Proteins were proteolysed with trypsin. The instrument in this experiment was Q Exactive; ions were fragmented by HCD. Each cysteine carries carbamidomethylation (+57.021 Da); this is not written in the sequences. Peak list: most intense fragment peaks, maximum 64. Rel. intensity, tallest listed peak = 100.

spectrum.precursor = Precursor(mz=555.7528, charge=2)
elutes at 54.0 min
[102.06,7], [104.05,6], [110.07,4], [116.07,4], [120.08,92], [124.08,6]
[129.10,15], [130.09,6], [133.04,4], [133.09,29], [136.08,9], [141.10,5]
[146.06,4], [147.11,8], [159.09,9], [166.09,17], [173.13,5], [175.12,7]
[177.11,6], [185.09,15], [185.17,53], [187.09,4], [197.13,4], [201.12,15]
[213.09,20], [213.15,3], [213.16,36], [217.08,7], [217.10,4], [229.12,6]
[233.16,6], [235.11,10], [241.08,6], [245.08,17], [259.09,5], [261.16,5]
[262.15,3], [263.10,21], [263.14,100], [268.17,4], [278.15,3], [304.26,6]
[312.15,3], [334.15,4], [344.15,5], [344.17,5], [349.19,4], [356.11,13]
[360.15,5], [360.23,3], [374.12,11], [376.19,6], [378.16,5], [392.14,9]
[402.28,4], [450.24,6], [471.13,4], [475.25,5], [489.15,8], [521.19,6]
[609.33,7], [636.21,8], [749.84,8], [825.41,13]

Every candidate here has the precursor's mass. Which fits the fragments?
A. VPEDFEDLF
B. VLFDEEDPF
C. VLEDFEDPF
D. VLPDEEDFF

B fits best. Number of matched b and y ions: 2 for A, 6 for B, 4 for C and 2 for D.

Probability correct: 0.99
Peak identities: 102.06 -> immonium E, 120.08 -> immonium F, 166.09 -> y1, 185.09 -> internal-DP-CO, 185.17 -> a2, 213.09 -> internal-DP, 213.16 -> b2, 217.08 -> internal-DE-CO, 233.16 -> internal-LF-CO, 235.11 -> internal-FD-CO, 241.08 -> internal-EE-H2O, 245.08 -> internal-DE, 259.09 -> internal-EE, 261.16 -> internal-LF, 263.10 -> internal-FD, 263.14 -> y2, 356.11 -> internal-DEE-H2O, 360.15 -> y3-H2O, 360.23 -> b3, 374.12 -> internal-DEE, 376.19 -> internal-LFD, 378.16 -> y3, 392.14 -> internal-FDE, 475.25 -> b4, 489.15 -> internal-DEED, 521.19 -> internal-FDEE